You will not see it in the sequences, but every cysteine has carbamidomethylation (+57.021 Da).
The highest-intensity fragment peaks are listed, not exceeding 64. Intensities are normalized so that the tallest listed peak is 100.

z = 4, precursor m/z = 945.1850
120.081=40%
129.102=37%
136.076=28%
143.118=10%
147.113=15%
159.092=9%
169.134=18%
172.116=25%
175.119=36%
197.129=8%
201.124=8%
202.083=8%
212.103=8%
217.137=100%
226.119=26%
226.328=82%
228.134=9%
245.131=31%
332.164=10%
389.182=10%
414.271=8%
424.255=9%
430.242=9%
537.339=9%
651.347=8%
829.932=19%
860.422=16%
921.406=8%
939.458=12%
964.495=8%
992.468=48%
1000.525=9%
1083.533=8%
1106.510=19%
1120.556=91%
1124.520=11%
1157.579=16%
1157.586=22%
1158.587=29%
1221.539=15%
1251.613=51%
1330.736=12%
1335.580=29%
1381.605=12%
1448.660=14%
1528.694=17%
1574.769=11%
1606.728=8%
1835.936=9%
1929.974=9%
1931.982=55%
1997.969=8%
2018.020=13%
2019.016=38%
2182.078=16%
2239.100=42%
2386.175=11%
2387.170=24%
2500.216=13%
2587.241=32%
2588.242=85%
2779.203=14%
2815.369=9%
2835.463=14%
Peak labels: 175.119 [y1] | 964.495 [y7] | 1124.520 [y8] | 1381.605 [y10] | 1528.694 [y11] | 1000.525 [b9] | 1106.510 [y8-18] | 424.255 [b4-18] | 537.339 [b5-18] | 120.081 [immonium F] | 136.076 [immonium Y]
Potential peptides: {"ALKELDQTTPQYMENMEQVFEQCQQFEEKR": "low, 60%", "something else": "low, 40%"}
Likely co-fragmented peptide: MLSGGFGYSPFLSITDGNMPATRPASR, charge 3, m/z 944.13; its peaks: 245.131 [b2] | 332.164 [b3] | 430.242 [y4] | 1157.586 [y11] | 2018.020 [y19]

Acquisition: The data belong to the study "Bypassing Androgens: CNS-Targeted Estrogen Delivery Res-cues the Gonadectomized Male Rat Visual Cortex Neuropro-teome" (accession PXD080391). The sample was prepared from Rattus norvegicus. Recorded for this sample: strain: Brown Norway; material: visual cortex; treatment: orchiectomy. Enzyme: trypsin. Instrument = Orbitrap Exploris 480.